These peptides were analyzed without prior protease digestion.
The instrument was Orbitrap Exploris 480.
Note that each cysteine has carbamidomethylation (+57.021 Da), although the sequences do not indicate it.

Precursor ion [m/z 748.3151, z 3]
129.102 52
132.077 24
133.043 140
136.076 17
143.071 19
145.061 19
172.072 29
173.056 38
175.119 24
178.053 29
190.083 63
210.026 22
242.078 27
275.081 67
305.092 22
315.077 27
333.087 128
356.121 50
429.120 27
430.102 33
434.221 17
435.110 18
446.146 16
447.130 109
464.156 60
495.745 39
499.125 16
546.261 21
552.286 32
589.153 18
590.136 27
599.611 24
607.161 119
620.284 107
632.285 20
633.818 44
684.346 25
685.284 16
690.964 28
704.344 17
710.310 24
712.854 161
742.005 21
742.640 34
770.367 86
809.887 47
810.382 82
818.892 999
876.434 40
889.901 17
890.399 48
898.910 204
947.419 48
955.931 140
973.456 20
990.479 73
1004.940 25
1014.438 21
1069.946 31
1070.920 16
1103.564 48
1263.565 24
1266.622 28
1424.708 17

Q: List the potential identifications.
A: DGCNCPDGTYLNQKGECVR 0.99

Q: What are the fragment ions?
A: 133.043 -> C(cam) immonium, 136.076 -> Y immonium, 145.061 -> a2, 173.056 -> b2, 175.119 -> y1, 275.081 -> int(CN), 305.092 -> a3, 315.077 -> b3-H2O, 333.087 -> b3, 429.120 -> b4-H2O, 430.102 -> b4-NH3, 434.221 -> y3, 435.110 -> int(CNC), 447.130 -> b4, 495.745 -> y8++, 552.286 -> y9++, 589.153 -> b5-H2O, 590.136 -> b5-NH3, 607.161 -> b5, 620.284 -> y5, 633.818 -> y10++, 684.346 -> y11++, 690.964 -> y17+++, 704.344 -> y12-NH3++, 712.854 -> y12++, 742.640 -> precursor-NH3+++, 770.367 -> y13++, 809.887 -> y14-H2O++, 810.382 -> y14-NH3++, 818.892 -> y14++, 876.434 -> y7, 889.901 -> y15-H2O++, 890.399 -> y15-NH3++, 898.910 -> y15++, 947.419 -> y16-NH3++, 955.931 -> y16++, 973.456 -> y8-NH3, 990.479 -> y8, 1103.564 -> y9, 1266.622 -> y10, 1424.708 -> y12